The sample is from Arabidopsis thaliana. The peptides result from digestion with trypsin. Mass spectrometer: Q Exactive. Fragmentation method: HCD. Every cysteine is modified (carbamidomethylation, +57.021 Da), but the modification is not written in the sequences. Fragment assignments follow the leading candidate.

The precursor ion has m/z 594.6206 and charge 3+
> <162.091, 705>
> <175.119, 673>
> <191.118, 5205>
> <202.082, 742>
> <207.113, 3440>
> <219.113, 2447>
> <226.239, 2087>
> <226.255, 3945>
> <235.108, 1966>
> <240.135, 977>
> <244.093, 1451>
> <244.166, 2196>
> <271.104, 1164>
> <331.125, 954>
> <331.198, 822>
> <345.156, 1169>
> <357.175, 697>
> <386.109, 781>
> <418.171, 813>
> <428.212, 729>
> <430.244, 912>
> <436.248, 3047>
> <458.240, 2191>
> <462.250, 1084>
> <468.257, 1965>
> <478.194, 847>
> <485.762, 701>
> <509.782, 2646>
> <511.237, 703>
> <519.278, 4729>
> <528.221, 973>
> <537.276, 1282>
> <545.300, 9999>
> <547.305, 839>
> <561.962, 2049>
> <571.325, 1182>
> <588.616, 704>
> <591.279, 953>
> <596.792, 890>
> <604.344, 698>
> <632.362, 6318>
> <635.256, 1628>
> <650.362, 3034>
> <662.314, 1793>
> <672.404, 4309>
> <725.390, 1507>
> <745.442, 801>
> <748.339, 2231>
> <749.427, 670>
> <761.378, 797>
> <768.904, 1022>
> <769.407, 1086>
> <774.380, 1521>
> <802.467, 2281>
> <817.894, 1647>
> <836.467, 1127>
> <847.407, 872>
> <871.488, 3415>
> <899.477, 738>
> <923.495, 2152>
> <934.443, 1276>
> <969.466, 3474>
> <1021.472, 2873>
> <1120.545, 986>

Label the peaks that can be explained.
{"468.257": "y4+", "635.256": "y5+ +S[Phospho]", "748.339": "y6+ +L", "847.407": "y7+ +V", "934.443": "y8+ +S", "1021.472": "y9+ +S", "511.237": "y9++", "1120.545": "y10+ +V", "774.380": "y14++", "817.894": "y15++ +S", "235.108": "b2+ +FS", "478.194": "b4+ +DQ", "591.279": "b5+ +L", "662.314": "b6+ +A", "761.378": "b7+ +V", "537.276": "y5-H3PO4+", "650.362": "y6-H3PO4+", "749.427": "y7-H3PO4+", "836.467": "y8-H3PO4+", "923.495": "y9-H3PO4+", "462.250": "y9-H3PO4++", "547.305": "y11-H3PO4++", "725.390": "y14-H3PO4++", "768.904": "y15-H3PO4++", "207.113": "a2+", "561.962": "parent-H3PO4+++", "588.616": "parent-H2O+++", "331.125": "SDQ internal", "357.175": "DQL internal", "428.212": "DQLA internal", "769.407": "y15-H3PO4++ M+1"}

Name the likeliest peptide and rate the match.
FSDQLAVSSVLS[Phospho]PSHK
Assignment confidence: high, 95%
Other candidates: none

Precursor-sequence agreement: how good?
Theoretical m/z = 594.6205, thus error = +0.2 ppm.

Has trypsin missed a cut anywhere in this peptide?
Zero.

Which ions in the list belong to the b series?
b2, b4, b5, b6 and b7.

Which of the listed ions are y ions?
y4, y5, y6, y7, y8, y9, y10, y14 and y15.